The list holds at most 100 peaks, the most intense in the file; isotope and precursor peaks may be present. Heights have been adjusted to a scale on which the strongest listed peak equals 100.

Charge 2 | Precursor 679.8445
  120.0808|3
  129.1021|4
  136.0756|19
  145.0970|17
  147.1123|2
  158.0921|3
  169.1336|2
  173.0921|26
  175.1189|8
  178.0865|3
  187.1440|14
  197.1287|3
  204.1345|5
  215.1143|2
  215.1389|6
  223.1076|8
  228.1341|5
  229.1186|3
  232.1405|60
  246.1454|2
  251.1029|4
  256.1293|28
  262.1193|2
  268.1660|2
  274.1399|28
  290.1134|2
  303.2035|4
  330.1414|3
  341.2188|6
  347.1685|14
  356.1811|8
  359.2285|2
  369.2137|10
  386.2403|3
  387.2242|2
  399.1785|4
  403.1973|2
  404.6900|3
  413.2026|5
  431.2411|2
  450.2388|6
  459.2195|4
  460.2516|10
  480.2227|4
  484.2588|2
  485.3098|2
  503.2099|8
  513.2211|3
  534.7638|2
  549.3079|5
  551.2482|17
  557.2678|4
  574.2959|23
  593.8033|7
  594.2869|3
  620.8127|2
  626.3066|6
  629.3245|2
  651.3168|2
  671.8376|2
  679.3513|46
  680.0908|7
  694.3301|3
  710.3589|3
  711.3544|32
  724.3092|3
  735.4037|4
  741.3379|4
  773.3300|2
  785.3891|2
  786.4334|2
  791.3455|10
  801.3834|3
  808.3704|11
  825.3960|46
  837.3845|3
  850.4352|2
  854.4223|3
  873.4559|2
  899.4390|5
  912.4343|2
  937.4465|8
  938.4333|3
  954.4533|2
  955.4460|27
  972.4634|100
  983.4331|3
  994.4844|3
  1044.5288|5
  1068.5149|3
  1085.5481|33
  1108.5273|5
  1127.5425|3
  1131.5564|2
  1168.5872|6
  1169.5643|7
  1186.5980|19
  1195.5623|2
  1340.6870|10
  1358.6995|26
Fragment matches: 175.1189: y1, 232.1405: y2, 347.1685: y3, 460.2516: y4, 574.2959: y5, 711.3544: y6, 356.1811: y6²⁺, 825.3960: y7, 413.2026: y7²⁺, 972.4634: y8, 1085.5481: y9, 1186.5980: y10, 593.8033: y10²⁺, 629.3245: y11²⁺, 173.0921: b2, 274.1399: b3, 387.2242: b4, 785.3891: b7, 899.4390: b8, 1127.5425: b10, 158.0921: y1-NH3, 215.1143: y2-NH3, 330.1414: y3-NH3, 557.2678: y5-NH3, 694.3301: y6-NH3, 808.3704: y7-NH3, 404.6900: y7-NH3²⁺, 955.4460: y8-NH3, 1068.5149: y9-NH3, 534.7638: y9-NH3²⁺, 1168.5872: y10-H2O, 1169.5643: y10-NH3, 620.8127: y11-NH3²⁺, 256.1293: b3-H2O, 369.2137: b4-H2O, 145.0970: a2, 246.1454: a3, 359.2285: a4, 187.1440: internal-TI-CO, 197.1287: internal-TI-H2O, 215.1389: internal-TI, 228.1341: internal-NI, 229.1186: internal-IN(deam), 262.1193: internal-FN, 399.1785: internal-FNH, 480.2227: internal-HNIN(deam), 513.2211: internal-FNHN, 120.0808: imm. F
First choice: TATIFNHNIN(deam)GR
Estimated confidence: almost certain
Mods: deamidation on N10
Molecular formula: C58H91N19O19
Calculated mass: 1357.6739 Da
Error: +0.4 ppm
Bonds covered: 11 of 11
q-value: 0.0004
Protein: Cytosol aminopeptidase (g.23115, A0A1B6EK62)
Protein positions: 78-89
Observed mass: 1357.674 Da
Stretches of unproven order: none

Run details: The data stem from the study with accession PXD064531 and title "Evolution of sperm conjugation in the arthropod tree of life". Conditions of this sample: organism: Cuerna striata; material: spermatostyles (pooled from several males); extract: SDS-PAGE gel slice, in-gel tryptic digest; fraction: gel slice 2. Digestion was done with trypsin. MS/MS acquired on Orbitrap Fusion Lumos.